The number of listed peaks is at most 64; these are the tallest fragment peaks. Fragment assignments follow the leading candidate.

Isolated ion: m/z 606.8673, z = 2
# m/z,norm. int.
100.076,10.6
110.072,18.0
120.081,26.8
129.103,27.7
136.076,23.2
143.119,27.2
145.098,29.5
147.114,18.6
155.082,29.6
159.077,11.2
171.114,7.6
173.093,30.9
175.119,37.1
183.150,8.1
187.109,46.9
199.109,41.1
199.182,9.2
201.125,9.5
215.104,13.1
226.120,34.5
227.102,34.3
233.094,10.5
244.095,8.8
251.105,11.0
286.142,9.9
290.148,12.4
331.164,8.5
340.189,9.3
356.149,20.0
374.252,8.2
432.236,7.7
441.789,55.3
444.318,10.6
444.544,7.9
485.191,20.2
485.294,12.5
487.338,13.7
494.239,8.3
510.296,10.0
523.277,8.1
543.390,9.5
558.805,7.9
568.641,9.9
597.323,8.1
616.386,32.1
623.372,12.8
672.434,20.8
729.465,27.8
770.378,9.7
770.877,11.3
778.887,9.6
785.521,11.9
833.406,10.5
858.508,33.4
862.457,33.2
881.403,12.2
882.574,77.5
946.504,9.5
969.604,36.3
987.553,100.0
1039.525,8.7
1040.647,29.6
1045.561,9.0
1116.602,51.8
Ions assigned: 147.11 y_1, 444.32 y_4, 543.39 y_5, 672.43 y_6, 785.52 y_7, 882.57 y_8, 441.79 y_8^2, 969.60 y_9, 1040.65 y_10, 173.09 b_2, 331.16 b_4, 129.10 y_1-H2O, 155.08 b_2-H2O, 226.12 b_3-H2O, 145.10 a_2, 340.19 int(PIE), 510.30 int(PIEVA)
Likeliest peptide: ATASPIEVALLK [confident]
Chemical formula: C55H97N13O17
Precursor error: +6.2 ppm
Share of listed intensity explained: 34%
Cleavages seen: 8 of 11
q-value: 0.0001
From protein: DctP family TRAP transporter solute-binding subunit (GFC01_00345, A0A6N7IM54)
Order taken from the database: A1-T2, A9-L11

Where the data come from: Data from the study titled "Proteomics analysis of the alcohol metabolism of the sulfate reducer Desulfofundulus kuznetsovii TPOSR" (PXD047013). The biological material was derived from Desulfofundulus sp. TPOSR. Digestion was done with trypsin. Spectra were recorded on Orbitrap Exploris 480 using HCD fragmentation.